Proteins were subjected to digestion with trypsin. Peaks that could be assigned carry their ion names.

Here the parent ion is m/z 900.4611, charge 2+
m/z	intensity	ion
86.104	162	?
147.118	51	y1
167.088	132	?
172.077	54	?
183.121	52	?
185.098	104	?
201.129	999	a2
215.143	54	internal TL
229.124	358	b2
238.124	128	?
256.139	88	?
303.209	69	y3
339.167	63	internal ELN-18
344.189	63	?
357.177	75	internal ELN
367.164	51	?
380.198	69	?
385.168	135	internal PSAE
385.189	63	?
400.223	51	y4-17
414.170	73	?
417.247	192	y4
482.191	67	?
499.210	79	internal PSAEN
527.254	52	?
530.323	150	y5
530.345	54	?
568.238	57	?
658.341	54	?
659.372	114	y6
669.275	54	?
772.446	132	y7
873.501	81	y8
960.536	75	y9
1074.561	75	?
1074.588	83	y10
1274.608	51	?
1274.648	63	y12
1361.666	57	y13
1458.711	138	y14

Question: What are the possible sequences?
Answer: DILPSAENSTLELNGVK
How sure: very high, 99%

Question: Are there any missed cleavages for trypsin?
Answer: Zero.

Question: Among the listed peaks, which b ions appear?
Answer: b2.

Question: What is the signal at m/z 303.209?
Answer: Peak m/z 303.209 -> y3: the last 3 residues (GVK), charge 1+.